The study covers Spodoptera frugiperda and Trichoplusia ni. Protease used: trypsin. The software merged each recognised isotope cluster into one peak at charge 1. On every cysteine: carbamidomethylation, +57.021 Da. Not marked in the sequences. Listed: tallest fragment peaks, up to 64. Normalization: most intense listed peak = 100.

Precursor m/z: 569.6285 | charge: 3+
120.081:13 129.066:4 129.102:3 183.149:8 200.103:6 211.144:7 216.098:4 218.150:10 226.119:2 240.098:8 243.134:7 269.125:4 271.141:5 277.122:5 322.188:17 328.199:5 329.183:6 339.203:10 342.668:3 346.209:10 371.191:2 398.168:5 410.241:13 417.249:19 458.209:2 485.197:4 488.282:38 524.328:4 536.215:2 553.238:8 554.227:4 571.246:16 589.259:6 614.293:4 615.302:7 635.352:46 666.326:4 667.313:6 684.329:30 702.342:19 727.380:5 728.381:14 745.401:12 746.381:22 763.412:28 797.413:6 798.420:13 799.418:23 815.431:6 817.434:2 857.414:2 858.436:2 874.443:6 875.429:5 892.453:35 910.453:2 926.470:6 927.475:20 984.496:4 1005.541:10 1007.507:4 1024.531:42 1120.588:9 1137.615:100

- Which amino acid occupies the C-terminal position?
  Lysine [K].

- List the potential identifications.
  1) QASQSSLLEQFAAQAK, 99%

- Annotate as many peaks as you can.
  y6 (635.35); y5 (488.28); y8 (892.45); b7-H2O (684.33); y7 (763.41); y7-NH3 (746.38); y4 (417.25); b7 (702.34); b6-H2O (571.25); imm. F (120.08); y3 (346.21); y9 (1005.54); y2 (218.15); internal-LE (243.13); y8-H2O (874.44); b2 (200.10); b6 (589.26); b8 (815.43); y3-NH3 (329.18); b8-H2O (797.41); b9-H2O (926.47); internal-AAQ (271.14); y3-H2O (328.20); y8-NH3 (875.43); b4-NH3 (398.17); internal-SQ (216.10); b3-H2O (269.13); b5-NH3 (485.20); y1-H2O (129.10); internal-LEQ (371.19)

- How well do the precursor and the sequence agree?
  Compared with the calculated m/z (569.6284), the error amounts to +0.1 ppm.

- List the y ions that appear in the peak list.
  y2, y3, y4, y5, y6, y7, y8 and y9.